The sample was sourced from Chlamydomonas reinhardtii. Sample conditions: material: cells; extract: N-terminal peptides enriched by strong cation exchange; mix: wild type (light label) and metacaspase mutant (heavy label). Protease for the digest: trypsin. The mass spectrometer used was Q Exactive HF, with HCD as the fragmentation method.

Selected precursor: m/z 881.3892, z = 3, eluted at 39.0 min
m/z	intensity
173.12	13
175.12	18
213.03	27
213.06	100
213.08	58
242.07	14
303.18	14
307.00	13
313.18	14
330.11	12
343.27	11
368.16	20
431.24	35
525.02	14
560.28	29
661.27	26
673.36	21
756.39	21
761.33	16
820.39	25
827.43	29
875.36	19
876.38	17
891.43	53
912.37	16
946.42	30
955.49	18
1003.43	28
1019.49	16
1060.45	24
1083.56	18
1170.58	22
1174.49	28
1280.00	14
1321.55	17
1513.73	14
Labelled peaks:
y1 175.12
y2 303.18
b3 368.16
y3 431.24
y4 560.28
b13++ 661.27
y5 673.36
b6 761.33
y6 820.39
b8 875.36
b17++ 876.38
y7 891.43
b9 946.42
y8-CH4SO 955.49
b10 1003.43
y8 1019.49
b11 1060.45
y9-CH4SO 1083.56
y10-CH4SO 1170.58
b12 1174.49
b13 1321.55
Proposed sequence: [Gln->pyro-Glu]-QQQQQHGGAGGNM[Oxidation]SSQQAM[Oxidation]LEQQR
Confidence: near certain
Modified residues: cyclisation to pyroglutamate on the N-terminus, oxidation on M13 and oxidation on M19; Precursor mass error: +3.8 ppm; Backbone bonds with an ion: 16 of 23; Protein: ARID domain-containing protein (CHLRE_12g508050v5, A0A2K3D2T6); Residues: 1282-1305; Neutral mass: 2641.146 Da; Order not shown by the fragments: Q1-Q3, Q4-H6, S14-Q16